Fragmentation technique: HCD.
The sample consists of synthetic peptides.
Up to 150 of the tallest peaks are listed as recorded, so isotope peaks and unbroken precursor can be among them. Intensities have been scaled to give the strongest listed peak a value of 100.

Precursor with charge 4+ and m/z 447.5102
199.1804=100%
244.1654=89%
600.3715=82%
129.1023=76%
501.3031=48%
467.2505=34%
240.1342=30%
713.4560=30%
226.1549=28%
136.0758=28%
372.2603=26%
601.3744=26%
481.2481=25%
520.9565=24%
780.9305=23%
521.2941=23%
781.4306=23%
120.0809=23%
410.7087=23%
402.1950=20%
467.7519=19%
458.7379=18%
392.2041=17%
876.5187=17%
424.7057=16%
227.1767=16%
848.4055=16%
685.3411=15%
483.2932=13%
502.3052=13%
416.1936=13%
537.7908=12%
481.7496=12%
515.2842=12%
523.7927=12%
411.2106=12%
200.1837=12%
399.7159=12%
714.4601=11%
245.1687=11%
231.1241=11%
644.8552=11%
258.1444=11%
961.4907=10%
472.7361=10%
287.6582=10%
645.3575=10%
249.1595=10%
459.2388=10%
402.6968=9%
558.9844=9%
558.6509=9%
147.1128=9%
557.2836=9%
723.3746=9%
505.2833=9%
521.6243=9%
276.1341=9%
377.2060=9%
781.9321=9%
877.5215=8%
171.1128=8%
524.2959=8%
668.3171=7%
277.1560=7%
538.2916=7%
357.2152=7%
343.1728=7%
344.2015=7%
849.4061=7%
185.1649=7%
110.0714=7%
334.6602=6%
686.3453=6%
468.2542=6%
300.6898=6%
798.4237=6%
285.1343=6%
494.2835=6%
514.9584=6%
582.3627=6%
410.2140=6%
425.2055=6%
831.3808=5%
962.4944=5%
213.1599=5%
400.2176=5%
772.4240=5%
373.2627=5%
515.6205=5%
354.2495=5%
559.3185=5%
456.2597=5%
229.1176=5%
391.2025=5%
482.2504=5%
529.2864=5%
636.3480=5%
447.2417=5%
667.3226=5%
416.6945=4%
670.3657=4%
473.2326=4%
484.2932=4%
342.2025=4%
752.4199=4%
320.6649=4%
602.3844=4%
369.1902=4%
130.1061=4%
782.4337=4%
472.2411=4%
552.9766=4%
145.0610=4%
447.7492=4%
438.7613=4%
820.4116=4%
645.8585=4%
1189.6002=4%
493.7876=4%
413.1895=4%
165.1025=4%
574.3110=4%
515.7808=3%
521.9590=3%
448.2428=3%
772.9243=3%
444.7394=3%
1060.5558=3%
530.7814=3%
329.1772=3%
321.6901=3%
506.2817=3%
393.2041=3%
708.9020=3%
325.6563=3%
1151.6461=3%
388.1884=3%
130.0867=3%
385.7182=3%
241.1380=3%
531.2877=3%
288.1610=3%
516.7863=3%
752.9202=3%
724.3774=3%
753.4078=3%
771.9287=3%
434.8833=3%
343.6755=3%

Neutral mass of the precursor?
Neutral mass = 4 × (m/z − 1.00728) = 1786.012 Da.

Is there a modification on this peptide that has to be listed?
Negative.

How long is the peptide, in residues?
Length: 15 residues.

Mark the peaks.
147.1128 is y1; 244.1654 is y2; 372.2603 is y3; 501.3031 is y4; 600.3715 is y5; 300.6898 is y5++; 713.4560 is y6; 876.5187 is y7; 438.7613 is y7++; 1151.6461 is y9; 644.8552 is y10++; 708.9020 is y11++; 752.4199 is y12++; 780.9305 is y13++; 520.9565 is y13+++; 558.6509 is y14+++; 227.1767 is b2; 456.2597 is b8++; 537.7908 is b9++; 129.1023 is y1-H2O; 130.0867 is y1-NH3; 226.1549 is y2-H2O; 354.2495 is y3-H2O; 483.2932 is y4-H2O; 582.3627 is y5-H2O; 493.7876 is y8-H2O++; 494.2835 is y8-NH3++; 636.3480 is y10-NH3++; 771.9287 is y13-H2O++; 199.1804 is a2; 145.0610 is int. GS; 171.1128 is int. IG; 185.1649 is int. LV-CO; 213.1599 is int. LV; 229.1176 is int. VE; 240.1342 is int. EK-H2O; 249.1595 is int. YL-CO; 258.1444 is int. EK; 276.1341 is int. FQ; 277.1560 is int. YL; 285.1343 is int. HF; 342.2025 is int. LVE; 357.2152 is int. VEK; 410.2140 is int. GSKH; 110.0714 is imm. H; 120.0809 is imm. F; 136.0758 is imm. Y; 130.1061 is y1-H2O isotope; 200.1837 is a2 isotope; 241.1380 is int. EK-H2O isotope; 245.1687 is y2 isotope; 373.2627 is y3 isotope; 484.2932 is y4-H2O isotope; 502.3052 is y4 isotope; 521.2941 is y13+++ isotope; 521.6243 is y13+++ 2nd isotope; 521.9590 is y13+++ 3rd isotope; 538.2916 is b9++ isotope; 558.9844 is y14+++ isotope; 559.3185 is y14+++ 2nd isotope; 601.3744 is y5 isotope; 645.3575 is y10++ isotope; 645.8585 is y10++ 2nd isotope; 714.4601 is y6 isotope; 752.9202 is y12++ isotope; 772.4240 is y13-H2O++ isotope; 772.9243 is y13-H2O++ 2nd isotope; 781.4306 is y13++ isotope; 781.9321 is y13++ 2nd isotope; 782.4337 is y13++ 3rd isotope; 877.5215 is y7 isotope

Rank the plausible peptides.
- IIGSKHFQYLVEKPK (very high)

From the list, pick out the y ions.
y1, y2, y3, y4, y5, y6, y7, y9, y10, y11, y12, y13 and y14.

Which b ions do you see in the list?
b2, b8 and b9.